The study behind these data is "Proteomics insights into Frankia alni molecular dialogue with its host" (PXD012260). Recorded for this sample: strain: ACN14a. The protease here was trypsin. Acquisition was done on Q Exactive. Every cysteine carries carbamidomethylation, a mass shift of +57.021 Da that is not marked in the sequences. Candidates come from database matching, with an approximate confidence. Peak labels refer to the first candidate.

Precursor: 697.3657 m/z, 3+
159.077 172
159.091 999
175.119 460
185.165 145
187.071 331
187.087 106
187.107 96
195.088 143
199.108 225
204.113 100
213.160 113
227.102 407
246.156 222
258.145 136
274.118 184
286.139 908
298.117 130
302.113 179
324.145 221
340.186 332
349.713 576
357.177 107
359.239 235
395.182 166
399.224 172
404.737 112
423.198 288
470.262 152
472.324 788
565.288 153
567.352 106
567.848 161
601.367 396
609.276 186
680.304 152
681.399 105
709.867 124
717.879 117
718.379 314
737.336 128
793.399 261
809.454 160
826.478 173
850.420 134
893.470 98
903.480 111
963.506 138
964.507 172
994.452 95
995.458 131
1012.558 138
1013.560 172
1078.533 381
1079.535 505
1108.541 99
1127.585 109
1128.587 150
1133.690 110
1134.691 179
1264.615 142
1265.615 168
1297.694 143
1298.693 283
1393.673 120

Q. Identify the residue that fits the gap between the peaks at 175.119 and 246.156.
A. Peak-to-peak difference 71.037; matches alanine (A), residue mass 71.037.

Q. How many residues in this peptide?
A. It has 18 residues.

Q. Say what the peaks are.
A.
175.119,y1 +R
246.156,y2 +A
359.239,y3 +I
472.324,y4 +L
601.367,y5 +E
349.713,y6 2+ +P
826.478,y7 +Q
1012.558,y8 +W
1127.585,y9 +D
1297.694,y11 +GI
717.879,y12 2+ +H
187.071,b2 +AD
286.139,b3 +V
399.224,b4 +L
470.262,b5 +A
793.399,b7 +WH
850.420,b8 +G
963.506,b9 +I
1078.533,b10 +D
1264.615,b11 +W
681.399,y6-NH3
809.454,y7-NH3
404.737,y7-H2O 2+
159.077,a2
258.145,a3
185.165,VL-CO internal
195.088,HG internal
199.108,PE-CO internal
213.160,VL internal
227.102,PE internal
274.118,DW-CO internal
302.113,DW internal
324.145,WH internal
340.186,PEL internal
395.182,AWH internal
423.198,HGID internal
159.091,Imm-W
1013.560,y8 iso1
1079.535,b10 iso1
1128.587,y9 iso1
1265.615,b11 iso1

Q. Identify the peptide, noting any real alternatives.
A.
1) ADVLAWHGIDWQPELIAR (confidence 0.99)